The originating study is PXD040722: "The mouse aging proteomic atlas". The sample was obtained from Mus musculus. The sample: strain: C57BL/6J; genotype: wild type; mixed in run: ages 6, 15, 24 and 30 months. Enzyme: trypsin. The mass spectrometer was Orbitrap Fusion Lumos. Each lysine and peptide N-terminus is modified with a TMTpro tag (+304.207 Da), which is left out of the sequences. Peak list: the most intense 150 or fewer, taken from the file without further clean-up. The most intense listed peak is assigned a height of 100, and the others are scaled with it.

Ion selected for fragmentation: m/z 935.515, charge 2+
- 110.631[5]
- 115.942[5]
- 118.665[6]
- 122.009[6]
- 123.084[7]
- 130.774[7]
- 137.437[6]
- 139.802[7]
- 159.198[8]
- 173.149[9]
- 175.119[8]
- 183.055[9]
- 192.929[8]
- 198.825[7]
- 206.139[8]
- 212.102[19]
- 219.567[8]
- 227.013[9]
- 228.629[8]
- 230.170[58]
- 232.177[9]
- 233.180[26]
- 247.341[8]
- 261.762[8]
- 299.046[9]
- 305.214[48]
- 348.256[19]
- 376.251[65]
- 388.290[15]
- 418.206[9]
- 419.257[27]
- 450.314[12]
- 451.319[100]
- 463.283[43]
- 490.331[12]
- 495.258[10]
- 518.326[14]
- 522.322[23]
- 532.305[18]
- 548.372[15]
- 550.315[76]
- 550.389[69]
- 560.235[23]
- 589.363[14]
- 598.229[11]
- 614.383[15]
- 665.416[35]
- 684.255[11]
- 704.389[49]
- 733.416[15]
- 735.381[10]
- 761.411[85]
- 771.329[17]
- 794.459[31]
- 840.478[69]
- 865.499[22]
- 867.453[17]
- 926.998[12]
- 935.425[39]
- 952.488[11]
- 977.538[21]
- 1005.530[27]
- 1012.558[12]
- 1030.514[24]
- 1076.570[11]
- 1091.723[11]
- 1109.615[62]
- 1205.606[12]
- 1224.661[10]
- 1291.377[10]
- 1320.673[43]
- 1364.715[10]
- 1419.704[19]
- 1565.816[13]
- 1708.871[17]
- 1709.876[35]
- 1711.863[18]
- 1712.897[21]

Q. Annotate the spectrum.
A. y(1) 451.319 | y(2) 550.389 | y(3) 665.416 | y(4) 794.459 | y(5) 865.499 | y(6) 1012.558 | y(7) 1109.615 | b(1) 376.251 | b(2) 463.283 | b(3) 550.315 | b(5) 761.411 | b(7) 1005.530 | b(8) 1076.570 | b(9) 1205.606 | b(11) 1419.704 | b(3)-H2O 532.305 | a(1) 348.256 | a(3) 522.322 | a(5) 733.416 | a(7) 977.538 | precursor-NH3++ 926.998 | int PN 212.102 | int PFAED 560.235 | tag ion 305.214

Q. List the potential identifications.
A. {"ASSPNPFAEDVK": "high, 99%"}

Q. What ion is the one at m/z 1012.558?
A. m/z 1012.558 is due to y(6), that is, the last 6 residues (FAEDVK), charge 1+.

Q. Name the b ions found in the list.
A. b1, b2, b3, b5, b7, b8, b9 and b11.

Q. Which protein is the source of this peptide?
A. All-trans-retinol 13,14-reductase (Retsat, Q64FW2), residues 26 to 37.